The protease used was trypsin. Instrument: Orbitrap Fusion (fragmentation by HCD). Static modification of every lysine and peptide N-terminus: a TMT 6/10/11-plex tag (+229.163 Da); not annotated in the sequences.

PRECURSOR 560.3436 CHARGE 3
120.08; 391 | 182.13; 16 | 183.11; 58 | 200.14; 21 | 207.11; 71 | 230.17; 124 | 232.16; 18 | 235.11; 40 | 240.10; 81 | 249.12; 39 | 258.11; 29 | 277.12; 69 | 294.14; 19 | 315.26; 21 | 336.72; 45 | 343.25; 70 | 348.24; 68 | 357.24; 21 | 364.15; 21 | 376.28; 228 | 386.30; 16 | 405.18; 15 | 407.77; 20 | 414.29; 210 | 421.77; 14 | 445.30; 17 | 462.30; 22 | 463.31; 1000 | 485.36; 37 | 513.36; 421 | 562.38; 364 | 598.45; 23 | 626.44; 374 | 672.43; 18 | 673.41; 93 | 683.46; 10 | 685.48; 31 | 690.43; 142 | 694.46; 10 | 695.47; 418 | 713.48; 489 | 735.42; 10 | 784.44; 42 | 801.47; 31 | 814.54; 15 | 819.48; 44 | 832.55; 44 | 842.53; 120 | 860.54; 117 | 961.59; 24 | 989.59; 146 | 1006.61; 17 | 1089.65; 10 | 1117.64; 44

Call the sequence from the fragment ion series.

Precursor (3+) at m/z 560.3436: neutral mass 1678.009 Da.

y ions in order from the C-terminus, measured from water plus a proton (19.018):
y1 376.28: +357.26 = K(+229.16)
y2 463.31: +87.03 = S
y3 562.38: +99.07 = V
y4 690.43: +128.05 = Q
y5 819.48: +129.05 = E
Subtracting the last y ion from MH+: 859.54 = a gap, not read here

b series, N-terminal end first, starting from the mass of a proton (1.007):
b1 343.25: +342.24 = L/I with the terminal +229.16
b2 414.29: +71.04 = A
b3 513.36: +99.07 = V
b4 626.44: +113.08 = L/I
b5 713.48: +87.04 = S
b6 860.54: +147.06 = F
b7 989.59: +129.05 = E
b8 1117.64: +128.05 = Q
Beyond the last b ion, up to the whole peptide (MH+, less water): 543.37 = a gap, not read here

The matched peptide is LAVLSFEQVSK, calculated mass 1678.007 Da. The ladders do not distinguish L from I.

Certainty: 0.99
Interpreted peaks: 120.08 [F immonium]; 207.11 [SF-CO internal]; 230.17 [whole tag]; 232.16 [y2++]; 235.11 [SF internal]; 240.10 [EQ-H2O internal]; 249.12 [FE-CO internal]; 258.11 [EQ internal]; 277.12 [FE internal]; 315.26 [a1+]; 336.72 [y4-H2O++]; 343.25 [b1+]; 364.15 [SFE internal]; 376.28 [y1+]; 386.30 [a2+]; 405.18 [FEQ internal]; 414.29 [b2+]; 445.30 [y2-H2O+]; 463.31 [y2+]; 485.36 [a3+]; 513.36 [b3+]; 562.38 [y3+]; 598.45 [a4+]; 626.44 [b4+]; 672.43 [y4-H2O+]; 673.41 [y4-NH3+]; 685.48 [a5+]; 690.43 [y4+]; 695.47 [b5-H2O+]; 713.48 [b5+]; 801.47 [y5-H2O+]; 819.48 [y5+]; 832.55 [a6+]; 842.53 [b6-H2O+]; 860.54 [b6+]; 961.59 [a7+]; 989.59 [b7+]; 1089.65 [a8+]; 1117.64 [b8+]